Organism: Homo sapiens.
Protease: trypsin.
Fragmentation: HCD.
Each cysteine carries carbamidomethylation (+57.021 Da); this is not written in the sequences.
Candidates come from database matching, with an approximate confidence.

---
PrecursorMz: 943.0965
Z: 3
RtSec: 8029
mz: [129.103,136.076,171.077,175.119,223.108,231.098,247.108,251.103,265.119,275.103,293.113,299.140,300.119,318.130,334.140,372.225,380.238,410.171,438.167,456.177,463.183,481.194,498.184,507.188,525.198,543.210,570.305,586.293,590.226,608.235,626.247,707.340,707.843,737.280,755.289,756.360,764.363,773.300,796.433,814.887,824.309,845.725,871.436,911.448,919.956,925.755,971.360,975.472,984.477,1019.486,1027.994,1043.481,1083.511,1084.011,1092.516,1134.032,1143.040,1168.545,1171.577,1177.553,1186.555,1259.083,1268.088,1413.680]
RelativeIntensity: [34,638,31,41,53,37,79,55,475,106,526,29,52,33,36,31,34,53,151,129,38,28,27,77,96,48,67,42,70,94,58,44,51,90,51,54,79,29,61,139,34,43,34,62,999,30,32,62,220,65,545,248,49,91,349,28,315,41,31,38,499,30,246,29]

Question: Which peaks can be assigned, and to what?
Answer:
y1	175.119
y4	570.305
y9	1043.481
y10	1171.577
y10²⁺	586.293
y13	1413.680
y13²⁺	707.340
y14²⁺	764.363
y15²⁺	814.887
y16²⁺	871.436
y17²⁺	919.956
y18²⁺	984.477
y19²⁺	1027.994
y20²⁺	1092.516
y21²⁺	1143.040
y22²⁺	1186.555
y23²⁺	1268.088
y23³⁺	845.725
b2	293.113
b3	456.177
b4	543.210
b6	773.300
y17-NH3²⁺	911.448
y18-H2O²⁺	975.472
y19-NH3²⁺	1019.486
y20-H2O²⁺	1083.511
y20-NH3²⁺	1084.011
y21-H2O²⁺	1134.032
y22-H2O²⁺	1177.553
y23-H2O²⁺	1259.083
b2-H2O	275.103
b3-H2O	438.167
b4-H2O	525.198
b5-H2O	626.247
b6-H2O	755.289
b8-H2O	971.360
a2	265.119
int. YS-CO	223.108
int. TE	231.098
int. YS	251.103
int. STE-H2O	300.119
int. STE	318.130
int. YSTE	481.194
imm. Y	136.076
y13²⁺ iso1	707.843

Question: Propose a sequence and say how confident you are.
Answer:
1. EYYSTESEPLTNGGQKPSSSDTFFR | very strong